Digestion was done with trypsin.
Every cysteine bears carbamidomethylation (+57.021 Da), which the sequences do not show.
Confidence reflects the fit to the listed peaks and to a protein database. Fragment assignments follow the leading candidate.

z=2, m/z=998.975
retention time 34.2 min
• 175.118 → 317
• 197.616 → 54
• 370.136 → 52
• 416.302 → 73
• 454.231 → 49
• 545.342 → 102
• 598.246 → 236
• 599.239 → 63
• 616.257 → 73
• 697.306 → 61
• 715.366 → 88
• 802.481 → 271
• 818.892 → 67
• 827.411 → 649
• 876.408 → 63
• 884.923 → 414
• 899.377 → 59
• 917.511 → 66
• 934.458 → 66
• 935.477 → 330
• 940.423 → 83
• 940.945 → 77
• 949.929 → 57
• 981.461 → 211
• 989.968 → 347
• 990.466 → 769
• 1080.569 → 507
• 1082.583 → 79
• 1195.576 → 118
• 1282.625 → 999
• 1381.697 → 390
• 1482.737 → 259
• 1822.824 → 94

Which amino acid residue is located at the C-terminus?
Arginine, symbol R.

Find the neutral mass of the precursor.
From (m/z − 1.00728) × 2 we get 1995.935 Da.

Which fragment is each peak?
y1	175.118
y3	416.302
y4	545.342
b6-H2O	598.246
b6-NH3	599.239
b6	616.257
b7-H2O	697.306
y6	802.481
y14-NH3++	818.892
y14++	827.411
y15-NH3++	876.408
y15++	884.923
b9-H2O	899.377
y7	917.511
y16-H2O++	940.423
y16-NH3++	940.945
p-H2O++	989.968
p-NH3++	990.466
y8	1080.569
y9	1195.576
y10	1282.625
y11	1381.697
y12	1482.737
b16	1822.824

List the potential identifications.
VEDGNTVSDYDKEEIKR, 0.99

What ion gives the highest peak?
m/z 1282.625, ion y10, the last 10 residues (SDYDKEEIKR), charge 1+.

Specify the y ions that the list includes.
y1, y3, y4, y6, y7, y8, y9, y10, y11, y12, y14 and y15.